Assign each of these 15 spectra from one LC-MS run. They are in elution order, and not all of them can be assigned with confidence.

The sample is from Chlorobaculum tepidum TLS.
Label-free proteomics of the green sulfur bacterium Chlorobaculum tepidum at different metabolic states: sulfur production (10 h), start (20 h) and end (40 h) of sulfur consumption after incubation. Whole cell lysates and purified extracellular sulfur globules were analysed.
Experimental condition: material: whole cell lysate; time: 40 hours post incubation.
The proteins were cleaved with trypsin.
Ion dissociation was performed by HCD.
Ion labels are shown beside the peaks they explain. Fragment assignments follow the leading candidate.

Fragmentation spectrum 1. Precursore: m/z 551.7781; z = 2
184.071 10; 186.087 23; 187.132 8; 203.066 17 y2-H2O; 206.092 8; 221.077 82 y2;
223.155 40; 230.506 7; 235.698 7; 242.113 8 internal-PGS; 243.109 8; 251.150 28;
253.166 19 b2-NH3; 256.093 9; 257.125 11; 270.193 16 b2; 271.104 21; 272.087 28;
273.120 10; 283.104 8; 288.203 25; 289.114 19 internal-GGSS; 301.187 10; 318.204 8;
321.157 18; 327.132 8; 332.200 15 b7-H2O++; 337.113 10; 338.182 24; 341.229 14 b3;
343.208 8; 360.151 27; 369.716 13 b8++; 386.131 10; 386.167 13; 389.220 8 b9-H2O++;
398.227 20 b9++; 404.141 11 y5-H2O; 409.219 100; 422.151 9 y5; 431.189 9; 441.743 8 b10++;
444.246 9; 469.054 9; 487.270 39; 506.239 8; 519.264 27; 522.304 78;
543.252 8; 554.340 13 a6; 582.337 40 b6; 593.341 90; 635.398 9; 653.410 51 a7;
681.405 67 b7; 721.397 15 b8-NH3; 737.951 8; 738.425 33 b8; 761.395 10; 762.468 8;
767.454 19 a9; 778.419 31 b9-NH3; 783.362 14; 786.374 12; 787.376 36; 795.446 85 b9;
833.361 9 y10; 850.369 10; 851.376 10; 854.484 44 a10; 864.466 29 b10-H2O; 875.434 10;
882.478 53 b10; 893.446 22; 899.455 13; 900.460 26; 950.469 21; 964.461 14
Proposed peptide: LRAPGSVGGSSD (prob. 99%)

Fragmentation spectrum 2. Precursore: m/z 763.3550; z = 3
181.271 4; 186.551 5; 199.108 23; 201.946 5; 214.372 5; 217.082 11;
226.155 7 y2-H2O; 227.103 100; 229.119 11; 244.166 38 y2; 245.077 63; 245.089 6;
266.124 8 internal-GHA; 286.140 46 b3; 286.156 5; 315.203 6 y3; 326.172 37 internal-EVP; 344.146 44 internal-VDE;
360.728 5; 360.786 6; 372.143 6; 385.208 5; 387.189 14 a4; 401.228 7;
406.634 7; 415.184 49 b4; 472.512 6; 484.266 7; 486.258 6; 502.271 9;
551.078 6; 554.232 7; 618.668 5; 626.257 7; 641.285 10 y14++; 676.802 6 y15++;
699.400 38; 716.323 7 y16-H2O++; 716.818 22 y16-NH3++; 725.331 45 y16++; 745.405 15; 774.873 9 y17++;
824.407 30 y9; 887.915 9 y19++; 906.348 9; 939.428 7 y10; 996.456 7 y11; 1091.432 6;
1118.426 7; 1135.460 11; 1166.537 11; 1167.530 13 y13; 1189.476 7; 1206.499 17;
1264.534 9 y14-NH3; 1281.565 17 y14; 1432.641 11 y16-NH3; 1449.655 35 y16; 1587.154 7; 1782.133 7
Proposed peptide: AVDEVPEVPANGNGN[+0.9840]GSGNGHAPK (prob. 95%)

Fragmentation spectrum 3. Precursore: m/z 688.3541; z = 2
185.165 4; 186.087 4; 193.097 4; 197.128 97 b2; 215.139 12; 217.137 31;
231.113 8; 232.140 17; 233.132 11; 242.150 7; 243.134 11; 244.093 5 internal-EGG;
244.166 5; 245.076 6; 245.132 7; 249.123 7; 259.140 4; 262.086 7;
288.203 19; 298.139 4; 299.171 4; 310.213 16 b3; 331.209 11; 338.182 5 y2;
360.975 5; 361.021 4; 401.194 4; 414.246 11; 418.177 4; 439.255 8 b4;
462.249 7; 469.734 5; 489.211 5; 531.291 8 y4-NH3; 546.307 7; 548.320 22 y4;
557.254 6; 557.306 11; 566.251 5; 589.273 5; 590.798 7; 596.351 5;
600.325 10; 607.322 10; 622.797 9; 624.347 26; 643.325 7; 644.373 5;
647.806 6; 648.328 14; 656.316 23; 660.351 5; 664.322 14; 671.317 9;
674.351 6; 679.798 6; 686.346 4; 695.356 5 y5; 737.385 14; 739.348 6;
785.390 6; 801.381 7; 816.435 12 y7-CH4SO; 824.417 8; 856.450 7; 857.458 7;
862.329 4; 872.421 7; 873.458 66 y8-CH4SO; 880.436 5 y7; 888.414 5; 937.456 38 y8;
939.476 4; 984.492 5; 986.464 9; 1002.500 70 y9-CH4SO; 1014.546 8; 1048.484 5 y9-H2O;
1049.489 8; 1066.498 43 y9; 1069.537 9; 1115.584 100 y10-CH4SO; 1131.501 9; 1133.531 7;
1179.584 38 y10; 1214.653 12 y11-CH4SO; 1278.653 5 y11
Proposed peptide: PVIEGGQM[+15.9949]PIYR (prob. 99%)

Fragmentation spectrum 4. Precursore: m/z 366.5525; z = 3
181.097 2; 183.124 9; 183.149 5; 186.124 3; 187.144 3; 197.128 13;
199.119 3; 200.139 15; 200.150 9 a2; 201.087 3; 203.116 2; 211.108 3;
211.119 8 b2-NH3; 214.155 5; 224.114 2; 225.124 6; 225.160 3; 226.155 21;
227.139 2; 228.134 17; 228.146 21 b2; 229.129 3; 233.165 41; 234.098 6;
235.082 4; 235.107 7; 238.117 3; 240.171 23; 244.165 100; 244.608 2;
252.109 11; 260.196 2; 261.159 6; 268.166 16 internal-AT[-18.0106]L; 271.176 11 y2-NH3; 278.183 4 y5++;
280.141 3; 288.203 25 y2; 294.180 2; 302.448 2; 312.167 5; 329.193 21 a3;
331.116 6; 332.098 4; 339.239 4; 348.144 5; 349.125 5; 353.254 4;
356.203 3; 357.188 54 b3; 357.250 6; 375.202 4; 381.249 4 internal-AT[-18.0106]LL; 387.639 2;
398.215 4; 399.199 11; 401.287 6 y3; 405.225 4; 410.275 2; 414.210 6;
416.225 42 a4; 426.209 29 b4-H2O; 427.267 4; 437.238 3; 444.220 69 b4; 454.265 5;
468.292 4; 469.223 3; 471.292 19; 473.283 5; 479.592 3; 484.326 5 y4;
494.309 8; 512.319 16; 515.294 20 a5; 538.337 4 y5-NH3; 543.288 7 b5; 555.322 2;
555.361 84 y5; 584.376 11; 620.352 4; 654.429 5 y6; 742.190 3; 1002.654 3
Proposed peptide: RAESVAT[-18.0106]LLR (prob. 90%)

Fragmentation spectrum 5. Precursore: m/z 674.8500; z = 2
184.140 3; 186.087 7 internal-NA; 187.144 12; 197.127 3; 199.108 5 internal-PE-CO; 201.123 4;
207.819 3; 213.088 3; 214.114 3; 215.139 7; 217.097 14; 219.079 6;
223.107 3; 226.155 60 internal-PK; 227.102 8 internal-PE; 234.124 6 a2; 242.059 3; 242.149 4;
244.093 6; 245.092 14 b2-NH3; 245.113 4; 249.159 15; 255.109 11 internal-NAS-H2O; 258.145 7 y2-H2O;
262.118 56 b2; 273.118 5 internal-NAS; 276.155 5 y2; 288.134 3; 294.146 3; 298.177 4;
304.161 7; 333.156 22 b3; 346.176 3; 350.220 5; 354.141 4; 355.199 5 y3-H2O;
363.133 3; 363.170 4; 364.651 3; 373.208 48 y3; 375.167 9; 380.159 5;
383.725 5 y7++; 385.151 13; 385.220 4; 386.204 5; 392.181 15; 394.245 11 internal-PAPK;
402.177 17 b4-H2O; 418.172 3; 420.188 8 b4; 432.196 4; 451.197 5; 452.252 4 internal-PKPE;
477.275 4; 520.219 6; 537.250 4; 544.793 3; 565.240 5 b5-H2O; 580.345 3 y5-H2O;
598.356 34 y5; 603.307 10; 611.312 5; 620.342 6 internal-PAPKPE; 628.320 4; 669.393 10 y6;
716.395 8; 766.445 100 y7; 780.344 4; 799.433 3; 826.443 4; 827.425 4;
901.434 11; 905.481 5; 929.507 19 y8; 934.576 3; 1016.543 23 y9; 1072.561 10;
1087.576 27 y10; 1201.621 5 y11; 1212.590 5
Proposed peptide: FNASYPAPKPEK (prob. 99%)

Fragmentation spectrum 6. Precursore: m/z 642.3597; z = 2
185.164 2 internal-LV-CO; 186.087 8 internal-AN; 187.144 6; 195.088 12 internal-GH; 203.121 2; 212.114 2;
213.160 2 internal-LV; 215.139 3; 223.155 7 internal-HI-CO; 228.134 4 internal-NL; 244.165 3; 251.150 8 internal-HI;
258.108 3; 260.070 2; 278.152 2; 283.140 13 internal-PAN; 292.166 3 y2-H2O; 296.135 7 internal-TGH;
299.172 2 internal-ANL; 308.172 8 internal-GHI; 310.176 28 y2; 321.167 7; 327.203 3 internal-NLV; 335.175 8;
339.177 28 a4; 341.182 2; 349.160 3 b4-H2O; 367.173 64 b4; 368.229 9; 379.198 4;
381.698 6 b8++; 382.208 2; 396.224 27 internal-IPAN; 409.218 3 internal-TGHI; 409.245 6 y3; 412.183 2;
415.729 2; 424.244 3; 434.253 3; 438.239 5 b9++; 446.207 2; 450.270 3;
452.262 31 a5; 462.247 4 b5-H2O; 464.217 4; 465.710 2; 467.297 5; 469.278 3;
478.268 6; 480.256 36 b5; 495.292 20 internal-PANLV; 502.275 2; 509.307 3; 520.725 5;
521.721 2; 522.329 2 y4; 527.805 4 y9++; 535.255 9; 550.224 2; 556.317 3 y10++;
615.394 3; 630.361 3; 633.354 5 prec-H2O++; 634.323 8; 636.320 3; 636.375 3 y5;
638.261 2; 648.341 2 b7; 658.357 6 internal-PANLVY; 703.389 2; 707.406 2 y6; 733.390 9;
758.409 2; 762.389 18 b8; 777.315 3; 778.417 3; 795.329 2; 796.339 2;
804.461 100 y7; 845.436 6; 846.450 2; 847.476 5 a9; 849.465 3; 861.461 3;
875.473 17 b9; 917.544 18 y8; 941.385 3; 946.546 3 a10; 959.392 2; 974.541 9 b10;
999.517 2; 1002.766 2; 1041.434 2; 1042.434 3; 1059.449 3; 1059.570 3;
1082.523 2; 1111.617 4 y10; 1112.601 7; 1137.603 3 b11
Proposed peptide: ATGHIPANLVYK (prob. 99%)

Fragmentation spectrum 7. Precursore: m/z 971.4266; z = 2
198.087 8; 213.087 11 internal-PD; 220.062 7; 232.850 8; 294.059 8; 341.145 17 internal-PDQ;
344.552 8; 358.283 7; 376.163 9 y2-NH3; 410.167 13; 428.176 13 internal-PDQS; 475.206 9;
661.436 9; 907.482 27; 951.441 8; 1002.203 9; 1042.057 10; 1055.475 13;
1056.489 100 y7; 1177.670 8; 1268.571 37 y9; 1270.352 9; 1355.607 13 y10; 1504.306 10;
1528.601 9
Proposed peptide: VM[+15.9949]PDQSPDPYFQQW[+31.9898]R (prob. 35%); something unlisted (prob. 65%)

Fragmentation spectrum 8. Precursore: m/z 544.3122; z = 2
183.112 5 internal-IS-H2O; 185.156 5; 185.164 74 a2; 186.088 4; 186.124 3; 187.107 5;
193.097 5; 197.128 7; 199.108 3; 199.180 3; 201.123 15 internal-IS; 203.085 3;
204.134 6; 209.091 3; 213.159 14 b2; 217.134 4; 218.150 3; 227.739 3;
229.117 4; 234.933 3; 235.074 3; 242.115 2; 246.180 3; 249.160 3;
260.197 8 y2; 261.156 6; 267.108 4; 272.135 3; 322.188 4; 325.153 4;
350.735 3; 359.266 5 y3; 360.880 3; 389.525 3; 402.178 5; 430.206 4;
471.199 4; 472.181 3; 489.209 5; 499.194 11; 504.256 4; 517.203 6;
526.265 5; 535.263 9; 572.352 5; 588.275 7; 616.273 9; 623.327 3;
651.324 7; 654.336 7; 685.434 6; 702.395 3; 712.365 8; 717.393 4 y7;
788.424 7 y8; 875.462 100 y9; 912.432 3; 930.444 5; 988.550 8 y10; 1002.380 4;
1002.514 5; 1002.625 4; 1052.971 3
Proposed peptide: VISAD[-18.0106]GGFVLK (prob. 85%); something unlisted (prob. 15%)

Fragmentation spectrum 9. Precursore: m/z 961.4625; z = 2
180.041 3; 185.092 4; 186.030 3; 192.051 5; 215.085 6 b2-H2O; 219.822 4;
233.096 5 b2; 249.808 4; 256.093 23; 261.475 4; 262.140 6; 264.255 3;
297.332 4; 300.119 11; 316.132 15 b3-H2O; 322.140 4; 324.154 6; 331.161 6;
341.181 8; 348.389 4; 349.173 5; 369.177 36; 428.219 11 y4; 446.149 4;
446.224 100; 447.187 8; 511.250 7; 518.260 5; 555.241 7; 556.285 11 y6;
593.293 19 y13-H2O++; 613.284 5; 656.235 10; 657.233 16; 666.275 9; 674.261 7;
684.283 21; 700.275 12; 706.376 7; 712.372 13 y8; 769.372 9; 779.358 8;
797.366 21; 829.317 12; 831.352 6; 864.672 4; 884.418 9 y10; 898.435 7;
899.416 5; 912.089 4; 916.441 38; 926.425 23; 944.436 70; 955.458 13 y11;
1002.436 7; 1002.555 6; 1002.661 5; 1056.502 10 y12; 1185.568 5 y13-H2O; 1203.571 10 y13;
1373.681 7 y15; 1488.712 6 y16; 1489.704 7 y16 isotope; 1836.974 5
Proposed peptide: MTTVDGLFTAGDGVGASGHK picked at isotope +1 (prob. 99%)

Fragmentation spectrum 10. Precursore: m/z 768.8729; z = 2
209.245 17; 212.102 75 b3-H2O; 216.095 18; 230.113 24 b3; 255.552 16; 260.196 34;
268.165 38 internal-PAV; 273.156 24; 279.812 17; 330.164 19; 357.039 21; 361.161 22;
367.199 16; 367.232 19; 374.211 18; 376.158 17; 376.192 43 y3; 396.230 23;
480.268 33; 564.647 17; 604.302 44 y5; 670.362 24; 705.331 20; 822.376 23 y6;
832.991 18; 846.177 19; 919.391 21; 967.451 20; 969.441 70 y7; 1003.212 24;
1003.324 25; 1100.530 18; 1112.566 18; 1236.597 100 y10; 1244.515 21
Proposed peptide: ATGAPAVFW[+31.9898]LDSNR (prob. 40%); something unlisted (prob. 60%)

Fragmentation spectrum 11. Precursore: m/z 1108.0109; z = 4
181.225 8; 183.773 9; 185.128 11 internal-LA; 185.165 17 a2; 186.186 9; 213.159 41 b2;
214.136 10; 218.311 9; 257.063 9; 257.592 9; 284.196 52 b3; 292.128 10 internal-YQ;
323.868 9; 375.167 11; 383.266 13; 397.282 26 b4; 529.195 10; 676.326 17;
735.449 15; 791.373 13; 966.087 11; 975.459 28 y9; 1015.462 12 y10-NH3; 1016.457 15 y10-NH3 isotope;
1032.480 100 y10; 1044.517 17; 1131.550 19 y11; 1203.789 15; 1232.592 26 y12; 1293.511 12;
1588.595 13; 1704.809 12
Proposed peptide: VLALVEQGYTTLDFEEYDTHYESEAYQTVGGQNSNNSVR picked at isotope +2 (prob. 55%); something unlisted (prob. 45%)

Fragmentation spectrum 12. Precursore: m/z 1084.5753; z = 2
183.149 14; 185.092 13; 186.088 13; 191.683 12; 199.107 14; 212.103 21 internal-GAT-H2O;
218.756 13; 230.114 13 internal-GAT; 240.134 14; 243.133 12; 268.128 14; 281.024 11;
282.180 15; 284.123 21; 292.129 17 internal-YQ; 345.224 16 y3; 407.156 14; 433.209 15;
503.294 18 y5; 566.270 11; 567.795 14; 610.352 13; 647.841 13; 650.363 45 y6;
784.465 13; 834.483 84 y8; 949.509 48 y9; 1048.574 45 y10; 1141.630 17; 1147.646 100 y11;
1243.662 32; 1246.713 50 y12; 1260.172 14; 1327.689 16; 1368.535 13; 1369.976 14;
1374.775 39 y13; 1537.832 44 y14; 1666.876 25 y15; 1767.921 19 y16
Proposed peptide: TAVGATEYQVVVDAIFGTGIR picked at isotope +1 (prob. 98%)

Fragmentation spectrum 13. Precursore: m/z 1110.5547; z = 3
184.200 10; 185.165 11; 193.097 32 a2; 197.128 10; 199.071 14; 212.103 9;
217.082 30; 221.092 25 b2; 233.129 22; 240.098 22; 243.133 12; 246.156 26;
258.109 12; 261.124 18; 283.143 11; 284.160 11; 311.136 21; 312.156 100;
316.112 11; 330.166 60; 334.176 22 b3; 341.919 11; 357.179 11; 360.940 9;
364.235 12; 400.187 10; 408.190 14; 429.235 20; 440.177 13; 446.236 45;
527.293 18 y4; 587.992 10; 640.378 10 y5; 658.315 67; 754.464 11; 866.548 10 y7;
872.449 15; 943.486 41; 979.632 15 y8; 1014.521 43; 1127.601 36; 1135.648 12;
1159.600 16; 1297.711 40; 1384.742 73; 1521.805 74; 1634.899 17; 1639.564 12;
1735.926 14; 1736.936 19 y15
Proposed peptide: GYLSPYFVTNSETMEAELDEALILIHDKK picked at isotope +3 (prob. 65%); GYLSPYFVTN[+0.9840]SETMEAELDEALILIHDKK picked at isotope +2 (prob. 25%)

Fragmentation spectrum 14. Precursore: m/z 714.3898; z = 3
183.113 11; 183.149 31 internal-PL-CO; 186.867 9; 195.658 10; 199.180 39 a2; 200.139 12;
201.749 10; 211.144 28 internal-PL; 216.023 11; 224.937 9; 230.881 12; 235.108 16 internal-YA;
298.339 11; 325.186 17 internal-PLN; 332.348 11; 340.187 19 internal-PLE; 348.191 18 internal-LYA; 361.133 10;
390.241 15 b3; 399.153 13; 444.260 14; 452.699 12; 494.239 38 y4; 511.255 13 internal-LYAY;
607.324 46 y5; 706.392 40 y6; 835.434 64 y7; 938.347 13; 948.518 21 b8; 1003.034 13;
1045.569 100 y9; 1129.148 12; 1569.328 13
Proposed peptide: LLYAYPLNFPLEVISTMR picked at isotope +1 (prob. 90%)

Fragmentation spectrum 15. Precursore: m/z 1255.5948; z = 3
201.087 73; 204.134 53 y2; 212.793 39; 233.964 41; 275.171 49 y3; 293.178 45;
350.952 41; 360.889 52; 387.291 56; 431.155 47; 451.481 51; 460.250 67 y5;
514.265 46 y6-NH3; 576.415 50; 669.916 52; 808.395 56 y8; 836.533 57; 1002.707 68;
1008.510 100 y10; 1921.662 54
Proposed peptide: GVAELDFGPFDDAHIDLFGDAYEFLISNYAANAGK picked at isotope +2 (prob. 60%); something unlisted (prob. 40%)